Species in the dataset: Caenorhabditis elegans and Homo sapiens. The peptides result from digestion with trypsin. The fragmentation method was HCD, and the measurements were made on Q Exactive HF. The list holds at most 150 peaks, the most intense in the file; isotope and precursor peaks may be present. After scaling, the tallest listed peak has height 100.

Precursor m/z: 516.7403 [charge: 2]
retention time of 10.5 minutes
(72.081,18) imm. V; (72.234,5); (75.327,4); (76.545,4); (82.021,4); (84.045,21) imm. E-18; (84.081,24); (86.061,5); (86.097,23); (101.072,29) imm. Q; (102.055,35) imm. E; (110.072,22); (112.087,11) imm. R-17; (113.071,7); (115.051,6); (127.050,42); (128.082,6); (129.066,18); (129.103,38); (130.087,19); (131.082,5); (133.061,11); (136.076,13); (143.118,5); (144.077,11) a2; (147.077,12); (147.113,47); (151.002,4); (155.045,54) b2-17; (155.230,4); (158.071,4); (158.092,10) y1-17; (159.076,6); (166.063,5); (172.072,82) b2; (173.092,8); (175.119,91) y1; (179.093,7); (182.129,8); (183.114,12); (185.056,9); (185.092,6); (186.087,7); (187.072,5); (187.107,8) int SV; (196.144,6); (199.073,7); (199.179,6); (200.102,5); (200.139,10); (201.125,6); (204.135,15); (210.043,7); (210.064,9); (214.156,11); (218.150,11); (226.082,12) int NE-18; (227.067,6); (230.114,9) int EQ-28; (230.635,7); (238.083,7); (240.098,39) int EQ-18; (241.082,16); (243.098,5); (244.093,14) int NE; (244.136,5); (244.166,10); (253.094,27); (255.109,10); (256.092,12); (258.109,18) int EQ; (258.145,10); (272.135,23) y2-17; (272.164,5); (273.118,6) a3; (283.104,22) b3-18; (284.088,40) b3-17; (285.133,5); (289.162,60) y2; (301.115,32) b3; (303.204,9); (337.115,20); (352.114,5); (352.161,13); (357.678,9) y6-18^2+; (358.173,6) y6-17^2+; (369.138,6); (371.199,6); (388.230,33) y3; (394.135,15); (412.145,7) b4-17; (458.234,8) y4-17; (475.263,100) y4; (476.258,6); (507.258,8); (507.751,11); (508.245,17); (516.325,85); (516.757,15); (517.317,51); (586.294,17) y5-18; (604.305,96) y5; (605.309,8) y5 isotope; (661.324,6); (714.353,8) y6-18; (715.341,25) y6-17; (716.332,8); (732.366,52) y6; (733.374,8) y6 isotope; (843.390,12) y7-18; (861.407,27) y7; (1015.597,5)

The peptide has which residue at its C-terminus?
R = arginine.

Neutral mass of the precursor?
By the relation M = (m/z − 1.00728) × 2, M is 1031.466 Da.

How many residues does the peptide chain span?
9 residues long.

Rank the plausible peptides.
GNEQESVNR 0.99

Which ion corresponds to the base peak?
m/z 475.263 corresponds to y4, i.e. the last 4 residues (SVNR), charge 1+.

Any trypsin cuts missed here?
None.

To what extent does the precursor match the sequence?
The theoretical value, m/z 516.7389, yields a relative error of +2.8 ppm.